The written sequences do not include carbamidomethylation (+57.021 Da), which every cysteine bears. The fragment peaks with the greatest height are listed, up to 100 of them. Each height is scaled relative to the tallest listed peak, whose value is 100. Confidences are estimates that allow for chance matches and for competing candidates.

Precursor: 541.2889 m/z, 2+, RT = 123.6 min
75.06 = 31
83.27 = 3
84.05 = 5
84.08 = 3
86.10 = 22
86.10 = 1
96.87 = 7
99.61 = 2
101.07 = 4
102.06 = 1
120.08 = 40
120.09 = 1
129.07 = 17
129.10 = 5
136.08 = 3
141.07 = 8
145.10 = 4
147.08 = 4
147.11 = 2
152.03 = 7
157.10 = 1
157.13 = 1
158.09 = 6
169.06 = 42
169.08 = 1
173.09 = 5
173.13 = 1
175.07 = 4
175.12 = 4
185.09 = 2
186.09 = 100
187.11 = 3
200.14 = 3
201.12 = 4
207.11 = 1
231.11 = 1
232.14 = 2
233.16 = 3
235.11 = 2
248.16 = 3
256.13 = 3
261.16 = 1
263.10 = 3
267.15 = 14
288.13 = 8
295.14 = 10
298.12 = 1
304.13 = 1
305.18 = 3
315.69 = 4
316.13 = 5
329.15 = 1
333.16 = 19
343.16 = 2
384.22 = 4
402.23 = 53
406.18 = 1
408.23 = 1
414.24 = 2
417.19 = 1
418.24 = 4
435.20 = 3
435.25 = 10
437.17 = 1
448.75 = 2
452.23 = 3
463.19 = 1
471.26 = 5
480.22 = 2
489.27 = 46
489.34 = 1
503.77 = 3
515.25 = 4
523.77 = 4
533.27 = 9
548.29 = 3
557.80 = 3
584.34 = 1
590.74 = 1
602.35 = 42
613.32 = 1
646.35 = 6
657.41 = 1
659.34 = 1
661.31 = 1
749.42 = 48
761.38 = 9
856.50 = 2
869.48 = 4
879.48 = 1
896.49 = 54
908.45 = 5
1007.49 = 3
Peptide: GQFFISPGTK
How sure: very strong, 99%
Formula: C51H76N12O14 | Monoisotopic mass: 1080.5604 Da | Matched intensity: 72% | Cleavages seen: 8 of 9 | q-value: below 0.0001 | Precursor neutral mass: 1080.563 Da | Stretches of unproven order: G1-Q2
Peak annotations: 186.09 -> b2, 896.49 -> y8, 402.23 -> y4, 749.42 -> y7, 489.27 -> y5, 602.35 -> y6, 169.06 -> b2-NH3, 120.08 -> immonium F, 86.10 -> immonium L/I, 333.16 -> b3, 267.15 -> internal-FF-CO, 295.14 -> internal-FF, 158.09 -> a2, 84.05 -> immonium Q-NH3, 316.13 -> b3-NH3, 129.10 -> y1-H2O, 471.26 -> y5-H2O, 384.22 -> y4-H2O, 101.07 -> immonium Q, 201.12 -> internal-IS, 305.18 -> y3, 503.77 -> y9-H2O++, 233.16 -> internal-FI-CO, 248.16 -> y2, 452.23 -> a4, 256.13 -> internal-PGT, 84.08 -> immonium K-NH3, 147.11 -> y1, 448.75 -> y8++, 343.16 -> internal-SPGT, 185.09 -> internal-SP, 480.22 -> b4, 584.34 -> y6-H2O, 408.23 -> internal-FFI, 173.13 -> internal-IS-CO, 261.16 -> internal-FI, 157.10 -> internal-SP-CO

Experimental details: Sample details: organism: Synechococcus; treatment: cyanophage infection. Protease: trypsin. Instrument: Q Exactive (fragmentation by HCD).